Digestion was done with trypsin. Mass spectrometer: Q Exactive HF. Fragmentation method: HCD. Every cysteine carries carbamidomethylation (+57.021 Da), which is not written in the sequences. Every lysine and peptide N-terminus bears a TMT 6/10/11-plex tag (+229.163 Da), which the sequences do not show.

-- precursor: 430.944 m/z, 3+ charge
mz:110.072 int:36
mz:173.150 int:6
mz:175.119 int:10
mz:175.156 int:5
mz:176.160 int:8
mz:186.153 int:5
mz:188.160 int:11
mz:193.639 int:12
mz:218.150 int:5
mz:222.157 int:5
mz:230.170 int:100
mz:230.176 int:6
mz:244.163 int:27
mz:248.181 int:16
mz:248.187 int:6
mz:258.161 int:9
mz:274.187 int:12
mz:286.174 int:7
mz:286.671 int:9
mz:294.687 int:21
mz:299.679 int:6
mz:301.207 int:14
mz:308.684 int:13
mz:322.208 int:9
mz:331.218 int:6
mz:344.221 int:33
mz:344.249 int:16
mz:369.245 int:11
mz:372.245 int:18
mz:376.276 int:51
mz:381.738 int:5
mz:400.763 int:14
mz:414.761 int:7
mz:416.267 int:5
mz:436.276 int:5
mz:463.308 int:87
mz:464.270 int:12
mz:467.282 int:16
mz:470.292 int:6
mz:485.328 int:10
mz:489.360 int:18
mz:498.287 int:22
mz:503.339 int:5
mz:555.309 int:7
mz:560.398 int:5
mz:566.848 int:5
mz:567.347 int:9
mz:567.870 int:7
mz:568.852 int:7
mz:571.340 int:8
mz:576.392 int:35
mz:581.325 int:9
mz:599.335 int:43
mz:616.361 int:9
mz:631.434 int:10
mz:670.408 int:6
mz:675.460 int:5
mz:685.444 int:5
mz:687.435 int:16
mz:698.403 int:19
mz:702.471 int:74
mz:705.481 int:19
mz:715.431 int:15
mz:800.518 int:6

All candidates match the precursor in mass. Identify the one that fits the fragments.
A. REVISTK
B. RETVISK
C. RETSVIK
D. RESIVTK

B - RETVISK. Matches (b and y ions) = 3 for A, 10 for B, 7 for C and 5 for D.

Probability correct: 99%
Labelled peaks: 376.276: y1, 463.308: y2, 576.392: y3, 675.460: y4, 193.639: b1 2+, 258.161: b2 2+, 616.361: b3, 308.684: b3 2+, 715.431: b4, 414.761: b5 2+, 498.287: b2-NH3, 599.335: b3-NH3, 299.679: b3-H2O 2+, 698.403: b4-NH3, 687.435: a4, 230.170: tag ion